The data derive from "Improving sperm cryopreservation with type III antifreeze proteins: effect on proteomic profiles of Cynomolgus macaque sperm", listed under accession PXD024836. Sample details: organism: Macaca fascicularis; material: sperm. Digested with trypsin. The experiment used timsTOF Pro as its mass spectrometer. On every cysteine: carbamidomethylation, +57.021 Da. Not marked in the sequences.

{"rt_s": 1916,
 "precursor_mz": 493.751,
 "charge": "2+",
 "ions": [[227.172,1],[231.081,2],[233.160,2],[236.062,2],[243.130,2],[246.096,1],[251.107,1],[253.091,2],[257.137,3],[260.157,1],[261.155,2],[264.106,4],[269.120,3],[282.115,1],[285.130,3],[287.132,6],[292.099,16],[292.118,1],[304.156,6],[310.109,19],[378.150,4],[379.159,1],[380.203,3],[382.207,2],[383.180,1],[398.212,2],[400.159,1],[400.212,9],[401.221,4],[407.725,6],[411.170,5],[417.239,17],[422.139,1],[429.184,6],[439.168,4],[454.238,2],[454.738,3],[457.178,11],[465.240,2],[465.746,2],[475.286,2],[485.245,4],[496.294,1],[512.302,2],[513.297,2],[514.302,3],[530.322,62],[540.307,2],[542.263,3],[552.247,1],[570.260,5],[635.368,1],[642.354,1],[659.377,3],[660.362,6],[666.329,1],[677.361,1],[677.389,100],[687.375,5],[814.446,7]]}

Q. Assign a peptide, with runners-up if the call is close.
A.
1) GDHFLLER | 99%

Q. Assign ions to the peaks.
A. int LL = 227.172 | int FL-CO = 233.160 | int LE = 243.130 | int DH = 253.091 | int HF-CO = 257.137 | int FL = 261.155 | a3 = 282.115 | int HF = 285.130 | y2-NH3 = 287.132 | b3-H2O = 292.099 | y2 = 304.156 | b3 = 310.109 | int HFL = 398.212 | int DHF = 400.159 | y3-NH3 = 400.212 | y6++ = 407.725 | y3 = 417.239 | a4 = 429.184 | b4-H2O = 439.168 | b4 = 457.178 | y7++ = 465.240 | y4-NH3 = 513.297 | y4 = 530.322 | a5 = 542.263 | b5-H2O = 552.247 | b5 = 570.260 | y5-H2O = 659.377 | y5-NH3 = 660.362 | y5 = 677.389 | y6 = 814.446